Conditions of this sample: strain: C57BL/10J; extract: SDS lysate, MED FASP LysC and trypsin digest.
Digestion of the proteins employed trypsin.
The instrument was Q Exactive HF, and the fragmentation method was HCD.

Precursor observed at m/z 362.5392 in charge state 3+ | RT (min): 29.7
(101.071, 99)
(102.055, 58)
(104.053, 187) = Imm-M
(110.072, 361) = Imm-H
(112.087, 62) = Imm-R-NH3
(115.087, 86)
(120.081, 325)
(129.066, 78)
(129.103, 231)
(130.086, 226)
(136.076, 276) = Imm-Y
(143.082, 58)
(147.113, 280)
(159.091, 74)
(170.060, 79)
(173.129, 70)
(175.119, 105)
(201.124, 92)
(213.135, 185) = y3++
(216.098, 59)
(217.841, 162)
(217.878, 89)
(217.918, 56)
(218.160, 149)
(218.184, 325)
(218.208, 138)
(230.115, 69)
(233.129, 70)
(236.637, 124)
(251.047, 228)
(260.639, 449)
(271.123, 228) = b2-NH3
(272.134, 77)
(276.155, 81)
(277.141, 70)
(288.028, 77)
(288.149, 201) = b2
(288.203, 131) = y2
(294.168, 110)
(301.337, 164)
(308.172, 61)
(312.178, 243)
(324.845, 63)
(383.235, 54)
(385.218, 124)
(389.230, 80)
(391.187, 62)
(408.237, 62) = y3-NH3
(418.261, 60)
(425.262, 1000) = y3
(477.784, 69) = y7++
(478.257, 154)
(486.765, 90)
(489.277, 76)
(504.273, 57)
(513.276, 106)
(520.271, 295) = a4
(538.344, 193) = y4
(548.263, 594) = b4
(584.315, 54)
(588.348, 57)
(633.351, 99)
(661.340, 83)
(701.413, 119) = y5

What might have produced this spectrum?
MRPYIHRL (99%)

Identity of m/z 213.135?
m/z 213.135 represents y3++, namely the last 3 residues (HRL), charge 2+.

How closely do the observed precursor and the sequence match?
m/z (calc) = 362.5394; error = -0.6 ppm.

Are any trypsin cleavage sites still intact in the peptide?
1, after R7.

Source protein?
Tenascin-R (Tnr, Q8BYI9), residues 1340 to 1347.